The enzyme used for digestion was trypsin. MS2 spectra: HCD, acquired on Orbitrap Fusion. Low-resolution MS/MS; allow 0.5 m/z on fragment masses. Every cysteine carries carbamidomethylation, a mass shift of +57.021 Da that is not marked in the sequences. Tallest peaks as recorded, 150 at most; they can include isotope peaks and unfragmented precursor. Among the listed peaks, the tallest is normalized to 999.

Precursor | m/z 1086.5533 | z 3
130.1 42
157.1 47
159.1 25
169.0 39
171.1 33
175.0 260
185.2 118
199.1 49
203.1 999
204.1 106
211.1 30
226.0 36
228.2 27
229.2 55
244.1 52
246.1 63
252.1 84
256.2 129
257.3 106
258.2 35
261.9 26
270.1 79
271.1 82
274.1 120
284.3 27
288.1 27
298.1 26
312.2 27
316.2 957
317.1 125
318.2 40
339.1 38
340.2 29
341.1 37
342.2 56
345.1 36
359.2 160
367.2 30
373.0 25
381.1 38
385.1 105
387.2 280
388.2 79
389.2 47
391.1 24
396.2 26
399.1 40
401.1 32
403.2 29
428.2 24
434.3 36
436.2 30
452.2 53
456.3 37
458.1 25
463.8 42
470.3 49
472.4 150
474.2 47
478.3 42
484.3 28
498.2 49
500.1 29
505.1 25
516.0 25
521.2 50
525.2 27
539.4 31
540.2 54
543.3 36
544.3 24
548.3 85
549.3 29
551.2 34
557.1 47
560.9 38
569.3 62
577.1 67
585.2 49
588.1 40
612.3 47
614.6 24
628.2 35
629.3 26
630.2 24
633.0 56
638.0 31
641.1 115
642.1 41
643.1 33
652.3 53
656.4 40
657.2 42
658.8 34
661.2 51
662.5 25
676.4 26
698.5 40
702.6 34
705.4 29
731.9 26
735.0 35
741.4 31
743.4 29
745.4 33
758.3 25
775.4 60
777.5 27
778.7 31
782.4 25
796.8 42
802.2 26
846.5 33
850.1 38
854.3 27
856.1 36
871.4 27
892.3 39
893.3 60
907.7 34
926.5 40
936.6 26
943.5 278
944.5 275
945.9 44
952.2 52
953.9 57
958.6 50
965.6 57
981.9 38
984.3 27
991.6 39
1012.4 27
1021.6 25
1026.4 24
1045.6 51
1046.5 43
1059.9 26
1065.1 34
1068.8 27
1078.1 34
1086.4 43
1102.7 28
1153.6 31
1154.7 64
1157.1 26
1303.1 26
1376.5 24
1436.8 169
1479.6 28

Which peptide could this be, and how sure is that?
MAIAPTASISIICGGTSACIEPIPANIYTHK (confidence 99%)

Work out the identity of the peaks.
{"385.1": "y3", "548.3": "y4", "775.4": "y6", "846.5": "y7", "1153.6": "y10", "203.1": "b2", "316.2": "b3", "387.2": "b4", "484.3": "b5", "585.2": "b6", "656.4": "b7", "743.4": "b8", "367.2": "y3-H2O", "185.2": "b2-H2O", "175.0": "a2", "359.2": "a4", "472.4": "y8^2 or b10^2", "943.5": "y8 or b10", "549.3": "y4+i"}

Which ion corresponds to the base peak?
That peak, m/z 203.1, is b2: the first 2 residues (MA), charge 1+.

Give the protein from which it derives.
Ribonucleoside-diphosphate reductase (HKX05_15445, A0A7Y7QWC6, Sphingomonas sanguinis), residues 455 to 485; number of other genes with the same peptide: 5.